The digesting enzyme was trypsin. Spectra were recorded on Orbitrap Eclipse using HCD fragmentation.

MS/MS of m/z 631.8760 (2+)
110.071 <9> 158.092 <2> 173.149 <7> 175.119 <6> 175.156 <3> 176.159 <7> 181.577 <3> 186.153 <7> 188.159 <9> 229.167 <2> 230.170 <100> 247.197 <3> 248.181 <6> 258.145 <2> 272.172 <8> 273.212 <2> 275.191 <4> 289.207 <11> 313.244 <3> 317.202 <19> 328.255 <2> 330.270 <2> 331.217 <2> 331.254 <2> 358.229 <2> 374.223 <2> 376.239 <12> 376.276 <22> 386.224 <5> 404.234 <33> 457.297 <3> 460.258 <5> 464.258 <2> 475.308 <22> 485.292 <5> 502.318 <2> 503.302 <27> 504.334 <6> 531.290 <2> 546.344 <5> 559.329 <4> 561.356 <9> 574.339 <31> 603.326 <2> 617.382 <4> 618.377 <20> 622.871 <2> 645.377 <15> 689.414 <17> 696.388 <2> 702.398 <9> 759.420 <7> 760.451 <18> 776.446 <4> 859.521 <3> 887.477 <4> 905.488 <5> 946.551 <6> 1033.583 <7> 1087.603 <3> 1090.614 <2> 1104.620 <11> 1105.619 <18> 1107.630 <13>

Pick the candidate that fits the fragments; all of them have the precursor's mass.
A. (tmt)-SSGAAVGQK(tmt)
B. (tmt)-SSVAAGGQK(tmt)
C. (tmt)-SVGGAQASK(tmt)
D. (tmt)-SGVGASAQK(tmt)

Best fit: B

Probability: 99%
Assigned peaks:
376.276  y1
504.334  y2
561.356  y3
618.377  y4
689.414  y5
760.451  y6
859.521  y7
946.551  y8
317.202  b1
404.234  b2
503.302  b3
574.339  b4
645.377  b5
702.398  b6
759.420  b7
887.477  b8
386.224  b2-18
485.292  b3-18
289.207  a1
376.239  a2
475.308  a3
546.344  a4
617.382  a5
622.871  p-18^2+
258.145  int SVA
230.170  whole tag